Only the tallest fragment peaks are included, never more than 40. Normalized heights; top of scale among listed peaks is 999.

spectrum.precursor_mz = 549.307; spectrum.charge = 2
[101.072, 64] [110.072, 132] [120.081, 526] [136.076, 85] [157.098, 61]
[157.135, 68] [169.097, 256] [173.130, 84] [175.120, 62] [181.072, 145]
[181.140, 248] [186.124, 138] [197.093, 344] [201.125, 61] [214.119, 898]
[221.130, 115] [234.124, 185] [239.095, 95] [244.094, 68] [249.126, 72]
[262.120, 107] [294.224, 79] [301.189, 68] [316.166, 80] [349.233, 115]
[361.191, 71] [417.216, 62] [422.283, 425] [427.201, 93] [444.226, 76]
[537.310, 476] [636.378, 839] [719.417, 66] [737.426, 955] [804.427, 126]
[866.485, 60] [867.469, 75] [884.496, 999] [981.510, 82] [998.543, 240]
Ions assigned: y1 +R[+6.0201] at 181.14; y2 +I at 294.22; y3 +Q at 422.28; y4 +D at 537.31; y5 +V at 636.38; y6 +T at 737.43; y7 +F at 884.50; y8 +N at 998.54; b2 +VN at 214.12; b3 +F at 361.19; y6-H2O at 719.42; y7-H2O at 866.49; y7-NH3 at 867.47; y8-NH3 at 981.51; b2-NH3 at 197.09; b4-H2O at 444.23; a2 at 186.12; int. TV-CO at 173.13; int. TV at 201.13; int. FT-CO at 221.13; int. NF-CO at 234.12; int. DQ at 244.09; int. FT at 249.13; int. NF at 262.12; imm Q at 101.07; imm F at 120.08
Likeliest peptide: VNFTVDQIR[+6.0201]
Confidence in the match: firm, 99%
Alternative assignments: none in contention
Chemical formula: C42[13C]6H78N14O15
Calculated mass: 1096.5972 Da
Explained intensity: 84%
Cleavages seen: 8 of 8
Measured neutral mass: 1096.599 Da
Order not shown by the fragments: none

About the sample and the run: The origin of the sample is Homo sapiens. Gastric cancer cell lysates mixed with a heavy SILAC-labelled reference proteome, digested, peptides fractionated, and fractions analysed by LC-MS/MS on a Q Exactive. Sample conditions: strain: MKN-74; material: cells; health: stomach cancer; fraction: fraction 7. Protease used: trypsin. Fragment spectra were generated by HCD and measured on Q Exactive.